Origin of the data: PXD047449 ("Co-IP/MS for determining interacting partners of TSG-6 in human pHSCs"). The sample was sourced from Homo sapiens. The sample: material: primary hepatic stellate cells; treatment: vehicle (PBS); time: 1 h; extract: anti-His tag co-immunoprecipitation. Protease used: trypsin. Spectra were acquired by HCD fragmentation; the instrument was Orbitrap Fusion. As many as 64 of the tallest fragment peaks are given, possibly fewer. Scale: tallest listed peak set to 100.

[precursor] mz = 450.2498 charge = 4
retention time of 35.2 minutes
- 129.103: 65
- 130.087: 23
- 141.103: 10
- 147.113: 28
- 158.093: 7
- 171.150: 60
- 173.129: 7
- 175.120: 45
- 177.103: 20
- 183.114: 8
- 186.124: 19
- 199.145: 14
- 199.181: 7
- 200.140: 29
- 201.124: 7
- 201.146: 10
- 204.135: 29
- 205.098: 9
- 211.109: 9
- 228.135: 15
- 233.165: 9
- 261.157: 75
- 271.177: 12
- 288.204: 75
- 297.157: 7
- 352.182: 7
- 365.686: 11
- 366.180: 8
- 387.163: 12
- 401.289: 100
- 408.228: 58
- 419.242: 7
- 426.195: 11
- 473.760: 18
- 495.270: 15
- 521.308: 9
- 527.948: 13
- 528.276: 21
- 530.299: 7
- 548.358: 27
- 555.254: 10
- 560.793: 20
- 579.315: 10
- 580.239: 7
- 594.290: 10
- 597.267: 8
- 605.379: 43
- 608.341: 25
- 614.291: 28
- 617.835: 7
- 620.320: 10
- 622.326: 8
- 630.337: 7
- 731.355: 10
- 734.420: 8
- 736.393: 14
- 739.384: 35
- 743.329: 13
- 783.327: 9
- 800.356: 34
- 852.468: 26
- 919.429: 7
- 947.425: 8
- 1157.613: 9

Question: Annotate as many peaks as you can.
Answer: y1 147.113; y2 204.135; y3 261.157; y4 408.228; y5 521.308; y6 608.341; y7 739.384; y8 852.468; y9^2 495.270; y11 1157.613; y11^2 579.315; y14^2 736.393; b2 199.145; b9^2 473.760; b10^2 530.299; y1-H2O 129.103; y1-NH3 130.087; y2-H2O 186.124; b12-H2O^2 630.337; a2 171.150; internal PAHL 419.242

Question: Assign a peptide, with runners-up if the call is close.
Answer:
- VVQGKEPAHLMSLFGGK	99%

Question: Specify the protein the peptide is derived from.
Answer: Gelsolin (GSN, P06396), residues 526 to 542; number of other genes with the same peptide: 1.

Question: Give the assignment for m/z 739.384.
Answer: The ion y7 accounts for m/z 739.384: the last 7 residues (MSLFGGK), charge 1+.

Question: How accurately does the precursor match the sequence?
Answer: The mass error is +5.2 ppm, as the calculated m/z is 450.2475.

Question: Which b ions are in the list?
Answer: b2, b9 and b10.